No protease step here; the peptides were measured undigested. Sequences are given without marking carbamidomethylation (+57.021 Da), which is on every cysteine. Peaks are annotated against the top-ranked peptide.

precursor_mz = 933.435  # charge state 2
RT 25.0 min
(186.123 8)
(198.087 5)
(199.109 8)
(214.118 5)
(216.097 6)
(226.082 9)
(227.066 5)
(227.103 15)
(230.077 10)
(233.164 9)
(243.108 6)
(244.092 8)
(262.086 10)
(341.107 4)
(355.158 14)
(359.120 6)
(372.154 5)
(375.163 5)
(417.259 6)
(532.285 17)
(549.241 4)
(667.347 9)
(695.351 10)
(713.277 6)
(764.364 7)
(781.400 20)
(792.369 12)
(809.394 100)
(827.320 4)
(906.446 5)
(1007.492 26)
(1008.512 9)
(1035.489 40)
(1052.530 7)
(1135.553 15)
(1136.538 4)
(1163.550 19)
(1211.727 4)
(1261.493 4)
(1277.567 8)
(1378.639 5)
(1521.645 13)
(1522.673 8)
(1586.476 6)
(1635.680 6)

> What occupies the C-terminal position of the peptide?
L/I = leucine or isoleucine.

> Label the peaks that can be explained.
ion	m/z
b3+	417.259
b4+	532.285
b5+	695.351
b6+	809.394
b7+	906.446
b8+	1035.489
b9+	1163.550
b12+	1521.645
b13+	1635.680
b6-NH3+	792.369
a2+	233.164
a6+	781.400
a8+	1007.492
a9+	1135.553
internal NV-CO	186.123
internal PE-CO	199.109
internal NV	214.118
internal NE-CO	216.097
internal NE-H2O	226.082
internal PE	227.103
internal DN	230.077
internal QN	243.108
internal NE	244.092
internal NED-H2O	341.107
internal PEQ	355.158
internal NED	359.120
internal EQN	372.154
internal YNP	375.163
internal RDYN	549.241
internal PEQNED	713.277

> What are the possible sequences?
FIRDYNPEQNEDNVL
How sure: 0.99

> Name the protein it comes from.
Photosystem I P700 chlorophyll a apoprotein A2 (psaB, A0A109RT23, Medicago sativa), residues 394 to 408; number of other genes with the same peptide: 2.

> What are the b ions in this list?
b3, b4, b5, b6, b7, b8, b9, b12 and b13.